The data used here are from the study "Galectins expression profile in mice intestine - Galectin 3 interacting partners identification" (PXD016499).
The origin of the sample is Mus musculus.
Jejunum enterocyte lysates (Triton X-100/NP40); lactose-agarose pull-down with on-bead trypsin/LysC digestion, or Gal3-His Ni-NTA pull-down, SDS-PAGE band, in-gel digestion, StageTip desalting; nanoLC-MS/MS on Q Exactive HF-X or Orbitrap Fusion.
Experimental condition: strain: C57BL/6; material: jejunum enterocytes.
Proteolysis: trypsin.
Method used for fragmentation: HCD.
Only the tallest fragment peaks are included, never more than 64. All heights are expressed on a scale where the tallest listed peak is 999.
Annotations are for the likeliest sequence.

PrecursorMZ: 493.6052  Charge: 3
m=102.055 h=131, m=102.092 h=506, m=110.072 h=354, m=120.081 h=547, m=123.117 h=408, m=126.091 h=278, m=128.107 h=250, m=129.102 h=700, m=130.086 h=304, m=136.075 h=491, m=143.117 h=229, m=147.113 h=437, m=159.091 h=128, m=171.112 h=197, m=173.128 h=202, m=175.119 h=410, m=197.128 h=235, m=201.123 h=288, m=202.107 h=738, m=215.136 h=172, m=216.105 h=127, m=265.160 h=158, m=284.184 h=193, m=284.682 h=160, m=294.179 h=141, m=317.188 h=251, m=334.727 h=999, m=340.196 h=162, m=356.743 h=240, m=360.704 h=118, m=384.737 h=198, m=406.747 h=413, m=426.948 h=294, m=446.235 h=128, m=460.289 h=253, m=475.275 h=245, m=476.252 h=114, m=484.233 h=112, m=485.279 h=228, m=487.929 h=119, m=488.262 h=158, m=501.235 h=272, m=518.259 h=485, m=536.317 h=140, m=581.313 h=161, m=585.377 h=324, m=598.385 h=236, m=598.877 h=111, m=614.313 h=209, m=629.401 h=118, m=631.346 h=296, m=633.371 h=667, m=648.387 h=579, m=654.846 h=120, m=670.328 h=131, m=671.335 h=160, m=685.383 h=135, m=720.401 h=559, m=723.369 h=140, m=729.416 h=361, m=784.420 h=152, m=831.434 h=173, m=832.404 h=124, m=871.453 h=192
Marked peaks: y1+ +K = 147.113, y2+ +F = 294.179, y4+ +NK = 536.317, y5+ +P = 633.371, y5++ = 317.188, y6+ +S = 720.401, y6++ = 360.704, y10++ = 581.313, y11++ +F = 654.846, b1+ +[+42.0106]-K = 171.112, b4+ +FAE = 518.259, b5+ +L = 631.346, y1-H2O+ = 129.102, y1-NH3+ = 130.086, y7-NH3+ = 831.434, b4-NH3+ = 501.235, b5-NH3+ = 614.313, a1+ = 143.117, parent-NH3+++ = 487.929, internal-PNK = 340.196, imm. E = 102.055, imm. F = 120.081, parent-NH3+++ isotope = 488.262
Top candidate: [+42.0106]-KFAELQSPNKFK 90%
Theoretical neutral mass: 1477.7929 Da
Error: +0.6 ppm
Intensity explained: 37%
Bond coverage: 9 of 11
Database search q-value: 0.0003
Taxon: Mus musculus